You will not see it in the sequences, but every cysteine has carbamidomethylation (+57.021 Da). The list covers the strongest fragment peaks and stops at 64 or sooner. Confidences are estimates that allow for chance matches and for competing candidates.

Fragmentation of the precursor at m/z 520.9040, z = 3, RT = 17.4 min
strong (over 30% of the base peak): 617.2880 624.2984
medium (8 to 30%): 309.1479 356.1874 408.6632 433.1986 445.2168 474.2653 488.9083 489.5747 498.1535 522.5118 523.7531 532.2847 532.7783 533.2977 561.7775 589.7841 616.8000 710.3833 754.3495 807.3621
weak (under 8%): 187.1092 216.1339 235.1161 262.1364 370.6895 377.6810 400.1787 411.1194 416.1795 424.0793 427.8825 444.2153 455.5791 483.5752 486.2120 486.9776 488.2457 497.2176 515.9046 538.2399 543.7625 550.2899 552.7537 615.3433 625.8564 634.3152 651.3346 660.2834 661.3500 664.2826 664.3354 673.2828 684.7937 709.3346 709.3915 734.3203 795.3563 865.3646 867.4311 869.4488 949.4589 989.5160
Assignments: 617.2880 is y5; 624.2984 is y11-H3PO4++; 532.2847 is y9++; 754.3495 is y6; 589.7841 is y10++; 807.3621 is b7; 309.1479 is y5++; 498.1535 is b4; 433.1986 is y3; 488.2457 is precursor-H3PO4+++; 400.1787 is b4-H3PO4; 709.3915 is b7-H3PO4; 377.6810 is y6++; 867.4311 is y7; 673.2828 is y11++; 684.7937 is b12-H2O++; 664.2826 is y11-H2O++; 216.1339 is b2; 949.4589 is y8-NH3; 416.1795 is y3-NH3
Peptide: SKS[+79.9663]DPVLHPSEER (prob. 98%)
PTMs: phosphorylation on S3
Chemical formula: C62H102N19O26P
Share of listed intensity explained: 47%
Backbone bonds with an ion: 7 of 12
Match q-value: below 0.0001

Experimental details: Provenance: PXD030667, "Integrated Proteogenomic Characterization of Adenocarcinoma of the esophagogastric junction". Taxonomy: Homo sapiens. Cleavage enzyme: trypsin. Recorded on autoflex.